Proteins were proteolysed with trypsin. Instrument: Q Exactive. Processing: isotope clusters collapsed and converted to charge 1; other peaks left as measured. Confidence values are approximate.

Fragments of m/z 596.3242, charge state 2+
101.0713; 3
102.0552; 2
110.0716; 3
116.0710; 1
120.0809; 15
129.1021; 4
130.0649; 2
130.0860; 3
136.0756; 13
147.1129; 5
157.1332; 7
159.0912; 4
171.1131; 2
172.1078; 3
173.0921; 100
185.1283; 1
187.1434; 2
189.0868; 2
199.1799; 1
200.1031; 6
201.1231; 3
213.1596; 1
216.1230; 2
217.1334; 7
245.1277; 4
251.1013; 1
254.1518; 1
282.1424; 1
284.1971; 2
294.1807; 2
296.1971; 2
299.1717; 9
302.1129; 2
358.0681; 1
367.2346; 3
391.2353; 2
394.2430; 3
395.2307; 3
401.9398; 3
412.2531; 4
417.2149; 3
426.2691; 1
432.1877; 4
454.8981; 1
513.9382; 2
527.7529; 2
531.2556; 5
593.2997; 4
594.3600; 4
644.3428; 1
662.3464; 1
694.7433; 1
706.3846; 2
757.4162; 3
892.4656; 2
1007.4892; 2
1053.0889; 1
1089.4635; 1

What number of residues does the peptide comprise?
11 residues in total.

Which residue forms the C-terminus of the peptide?
Glycine, i.e. G.

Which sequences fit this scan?
QAVLLSYPFPG (secure)

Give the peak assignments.
m/z 101.07: a1
m/z 120.08: F immonium
m/z 136.08: Y immonium
m/z 171.11: internal AV
m/z 172.11: a2
m/z 173.09: y2
m/z 200.10: b2
m/z 201.12: internal LS
m/z 213.16: internal VL
m/z 217.13: internal PF-CO
m/z 245.13: internal PF
m/z 251.10: internal SY
m/z 282.14: b3-NH3
m/z 284.20: internal AVL
m/z 299.17: b3
m/z 394.24: b4-H2O
m/z 395.23: b4-NH3
m/z 412.25: b4
m/z 417.21: y4
m/z 594.36: b6-H2O

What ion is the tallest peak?
The peak at m/z 173.0921 belongs to y2, i.e. the last 2 residues (PG), charge 1+.